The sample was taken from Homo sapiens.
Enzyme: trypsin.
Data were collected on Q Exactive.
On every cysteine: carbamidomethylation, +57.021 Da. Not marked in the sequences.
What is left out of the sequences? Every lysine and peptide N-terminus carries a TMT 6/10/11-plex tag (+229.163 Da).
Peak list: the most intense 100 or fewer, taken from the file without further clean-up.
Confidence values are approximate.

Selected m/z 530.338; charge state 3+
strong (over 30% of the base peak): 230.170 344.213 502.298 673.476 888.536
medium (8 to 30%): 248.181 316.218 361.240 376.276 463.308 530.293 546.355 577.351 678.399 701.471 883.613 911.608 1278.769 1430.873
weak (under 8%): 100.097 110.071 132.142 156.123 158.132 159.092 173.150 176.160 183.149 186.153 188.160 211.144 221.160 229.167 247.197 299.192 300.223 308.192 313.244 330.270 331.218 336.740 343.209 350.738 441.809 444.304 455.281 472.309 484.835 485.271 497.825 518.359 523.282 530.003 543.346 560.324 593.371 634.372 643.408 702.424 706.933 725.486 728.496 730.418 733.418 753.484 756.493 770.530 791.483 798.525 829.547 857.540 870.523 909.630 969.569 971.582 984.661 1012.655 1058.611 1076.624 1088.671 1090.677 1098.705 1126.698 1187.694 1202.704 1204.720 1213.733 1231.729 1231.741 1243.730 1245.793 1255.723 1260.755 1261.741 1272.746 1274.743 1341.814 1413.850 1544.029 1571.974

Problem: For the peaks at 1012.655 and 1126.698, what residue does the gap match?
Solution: A difference of 114.043 is observed; it matches asparagine (N), residue mass 114.043.

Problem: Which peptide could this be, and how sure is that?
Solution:
1) NKPITNSK [near certain, 99%]

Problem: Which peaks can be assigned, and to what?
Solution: y(1) 376.276; y(2) 463.308; y(3) 577.351; y(4) 678.399; y(5) 791.483; y(6) 888.536; y(7) 1245.793; b(1) 344.213; b(2) 701.471; b(3) 798.525; b(4) 911.608; b(5) 1012.655; b(6) 1126.698; b(7) 1213.733; y(3)-17 560.324; y(6)-18 870.523; b(5)-18^2 497.825; a(1) 316.218; a(2) 673.476; a(3) 770.530; a(4) 883.613; a(5) 984.661; a(6) 1098.705; int. PI-28 183.149; int. PI 211.144; intact tag 230.170

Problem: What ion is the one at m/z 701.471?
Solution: The ion observed at m/z 701.471 is b(2). It represents the first 2 residues (NK), charge 1+.

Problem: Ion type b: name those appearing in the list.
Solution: b1, b2, b3, b4, b5, b6 and b7.

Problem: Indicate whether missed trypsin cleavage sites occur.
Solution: No, none.